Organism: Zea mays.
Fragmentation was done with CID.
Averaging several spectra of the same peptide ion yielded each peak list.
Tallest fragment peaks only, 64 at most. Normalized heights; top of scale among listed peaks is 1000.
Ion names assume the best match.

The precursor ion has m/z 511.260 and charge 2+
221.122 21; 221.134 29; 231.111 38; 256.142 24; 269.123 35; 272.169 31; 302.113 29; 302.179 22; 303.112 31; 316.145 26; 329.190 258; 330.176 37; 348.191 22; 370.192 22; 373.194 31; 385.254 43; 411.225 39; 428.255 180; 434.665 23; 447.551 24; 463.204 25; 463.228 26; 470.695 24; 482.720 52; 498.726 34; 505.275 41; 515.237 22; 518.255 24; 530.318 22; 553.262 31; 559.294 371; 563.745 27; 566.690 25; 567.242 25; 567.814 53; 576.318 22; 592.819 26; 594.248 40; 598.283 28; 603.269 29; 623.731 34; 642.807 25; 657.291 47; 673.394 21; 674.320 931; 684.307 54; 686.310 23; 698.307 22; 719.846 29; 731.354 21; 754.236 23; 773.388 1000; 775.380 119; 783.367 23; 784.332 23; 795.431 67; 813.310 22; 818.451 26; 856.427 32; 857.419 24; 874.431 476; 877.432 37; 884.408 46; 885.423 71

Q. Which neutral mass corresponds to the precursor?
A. By the relation M = (m/z − 1.00728) × 2, M is 1020.505 Da.

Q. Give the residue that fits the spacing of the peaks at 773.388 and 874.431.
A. A residue mass of 101.048, that of threonine (T), matches the observed gap of 101.043.

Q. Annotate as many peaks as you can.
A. 272.169 -> y2 +PR, 329.190 -> y3 +G, 428.255 -> y4 +V, 559.294 -> y5 +M, 674.320 -> y6 +D, 773.388 -> y7 +V, 874.431 -> y8 +T, 348.191 -> b3 +FTV, 463.204 -> b4 +D, 594.248 -> b5 +M, 411.225 -> y4-17, 657.291 -> y6-17, 856.427 -> y8-18, 857.419 -> y8-17, 231.111 -> b2-18, 330.176 -> b3-18, 221.122 -> a2, 316.145 -> int(TVD)

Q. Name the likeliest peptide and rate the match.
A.
#1 FTVDMVGPR, 99%

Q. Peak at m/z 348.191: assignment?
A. The peak at m/z 348.191 belongs to b3, i.e. the first 3 residues (FTV), charge 1+.

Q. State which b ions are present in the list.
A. b3, b4 and b5.